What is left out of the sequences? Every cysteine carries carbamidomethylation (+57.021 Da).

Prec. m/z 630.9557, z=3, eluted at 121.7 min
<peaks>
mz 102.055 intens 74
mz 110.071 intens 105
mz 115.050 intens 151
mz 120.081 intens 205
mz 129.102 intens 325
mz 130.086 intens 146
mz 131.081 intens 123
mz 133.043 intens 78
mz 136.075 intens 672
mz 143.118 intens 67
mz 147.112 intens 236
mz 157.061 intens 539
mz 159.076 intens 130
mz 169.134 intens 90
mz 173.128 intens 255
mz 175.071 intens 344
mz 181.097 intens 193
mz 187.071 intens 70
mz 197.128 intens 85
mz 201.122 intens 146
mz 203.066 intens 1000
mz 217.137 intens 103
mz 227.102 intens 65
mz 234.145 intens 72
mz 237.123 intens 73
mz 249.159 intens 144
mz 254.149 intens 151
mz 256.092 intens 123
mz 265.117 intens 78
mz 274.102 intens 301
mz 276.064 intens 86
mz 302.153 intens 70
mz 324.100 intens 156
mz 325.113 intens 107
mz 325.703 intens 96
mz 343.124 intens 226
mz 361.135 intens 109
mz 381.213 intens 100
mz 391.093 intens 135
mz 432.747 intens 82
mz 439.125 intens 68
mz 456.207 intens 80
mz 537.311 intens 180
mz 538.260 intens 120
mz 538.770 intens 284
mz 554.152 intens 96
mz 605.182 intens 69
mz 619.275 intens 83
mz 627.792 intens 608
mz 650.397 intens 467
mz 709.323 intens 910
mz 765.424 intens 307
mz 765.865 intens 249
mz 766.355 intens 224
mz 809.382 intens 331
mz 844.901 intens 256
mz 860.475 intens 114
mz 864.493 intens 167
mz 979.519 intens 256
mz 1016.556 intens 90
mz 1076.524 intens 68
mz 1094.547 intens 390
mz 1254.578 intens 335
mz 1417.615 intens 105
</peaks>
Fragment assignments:
- F immonium, 120.081
- y1-H2O, 129.102
- y1-NH3, 130.086
- int AS-CO, 131.081
- C(cam) immonium, 133.043
- Y immonium, 136.075
- y1, 147.112
- int AS, 159.076
- int SL-CO, 173.128
- a2, 175.071
- int DA, 187.071
- int SL, 201.122
- b2, 203.066
- y2, 234.145
- b3-H2O, 256.092
- b3, 274.102
- int CD, 276.064
- int YC, 324.100
- y5^2, 325.703
- b4-H2O, 343.124
- b4, 361.135
- y3, 381.213
- int CDD, 391.093
- y7^2, 432.747
- int YCD, 439.125
- b5-H2O, 456.207
- y4, 537.311
- y9-H2O^2, 538.770
- int YCDD, 554.152
- b6-H2O, 619.275
- y10^2, 627.792
- y5, 650.397
- y11^2, 709.323
- y6, 765.424
- y12^2, 765.865
- y13^2, 809.382
- y14^2, 844.901
- y7, 864.493
- y8, 979.519
- y9, 1094.547
- y10, 1254.578
Candidate: SDASLYCDDVDIRFSK
Conf.: 0.99
Mods: only the fixed ones | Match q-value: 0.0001 | Species: Homo sapiens | Neutral mass: 1889.845 Da | Order not fixed by the main ion series: S1-D2

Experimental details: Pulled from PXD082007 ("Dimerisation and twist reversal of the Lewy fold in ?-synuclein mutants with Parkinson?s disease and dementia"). Sample origin: Homo sapiens. Recorded for this sample: material: brain; extract: sarkosyl-insoluble fraction; method: label-free LC-MS/MS, Q Exactive Plus. Enzyme used for proteolysis: trypsin. Fragmentation was carried out by HCD.